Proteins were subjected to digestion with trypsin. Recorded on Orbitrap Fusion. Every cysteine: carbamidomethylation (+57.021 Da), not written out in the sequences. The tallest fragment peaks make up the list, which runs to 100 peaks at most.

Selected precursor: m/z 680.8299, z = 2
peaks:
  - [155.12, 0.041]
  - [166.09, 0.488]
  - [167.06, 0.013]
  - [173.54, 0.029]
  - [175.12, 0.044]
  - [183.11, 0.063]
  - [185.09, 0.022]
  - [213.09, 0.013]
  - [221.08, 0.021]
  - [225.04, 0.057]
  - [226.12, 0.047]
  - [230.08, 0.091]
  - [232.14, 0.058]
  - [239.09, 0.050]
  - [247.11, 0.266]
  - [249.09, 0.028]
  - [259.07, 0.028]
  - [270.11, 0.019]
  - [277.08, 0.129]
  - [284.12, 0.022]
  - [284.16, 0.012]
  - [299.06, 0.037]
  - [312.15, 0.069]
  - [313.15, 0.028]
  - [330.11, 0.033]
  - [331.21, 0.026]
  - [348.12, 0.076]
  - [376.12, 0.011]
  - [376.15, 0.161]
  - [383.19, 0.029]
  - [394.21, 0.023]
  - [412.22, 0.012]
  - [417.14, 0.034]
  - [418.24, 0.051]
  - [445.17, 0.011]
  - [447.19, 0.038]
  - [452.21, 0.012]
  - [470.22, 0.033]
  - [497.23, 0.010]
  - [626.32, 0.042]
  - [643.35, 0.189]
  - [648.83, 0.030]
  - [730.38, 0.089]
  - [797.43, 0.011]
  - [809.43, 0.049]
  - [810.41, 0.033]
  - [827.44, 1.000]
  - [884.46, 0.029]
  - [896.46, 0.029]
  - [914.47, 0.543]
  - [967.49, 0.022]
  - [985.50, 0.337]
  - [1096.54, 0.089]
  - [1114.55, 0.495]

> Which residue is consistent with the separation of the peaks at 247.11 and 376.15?
Taking the difference yields 129.04, in agreement with glutamate (E), residue mass 129.04.

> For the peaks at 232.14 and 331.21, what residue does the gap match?
Subtraction gives 99.07, which matches the residue mass of valine (V) (99.07).

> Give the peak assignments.
175.12 y(1) +R; 232.14 y(2) +G; 331.21 y(3) +V; 418.24 y(4) +S; 643.35 y(6) +PQ; 730.38 y(7) +S; 827.44 y(8) +P; 914.47 y(9) +S; 985.50 y(10) +A; 1114.55 y(11) +E; 247.11 b(2) +VM(+15.99); 376.15 b(3) +E; 447.19 b(4) +A; 626.32 y(6)-NH3; 809.43 y(8)-H2O; 810.41 y(8)-NH3; 896.46 y(9)-H2O; 967.49 y(10)-H2O; 1096.54 y(11)-H2O; 183.11 b(2)-CH4SO; 312.15 b(3)-CH4SO; 383.19 b(4)-CH4SO; 470.22 b(5)-CH4SO; 648.83 prec-CH4SO^2+; 185.09 int(SP); 226.12 int(PQ); 249.09 int(M(+15.99)E-CO); 259.07 int(M(+15.99)E-H2O); 277.08 int(M(+15.99)E); 313.15 int(SPQ); 330.11 int(M(+15.99)EA-H2O); 348.12 int(M(+15.99)EA); 412.22 int(PQSV); 497.23 int(PSPQS)

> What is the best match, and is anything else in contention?
VM(+15.99)EASPSPQSVGR, probability 99%

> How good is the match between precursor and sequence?
The computed m/z is 680.8299; the error is therefore 0.0 ppm.

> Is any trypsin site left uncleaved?
None present.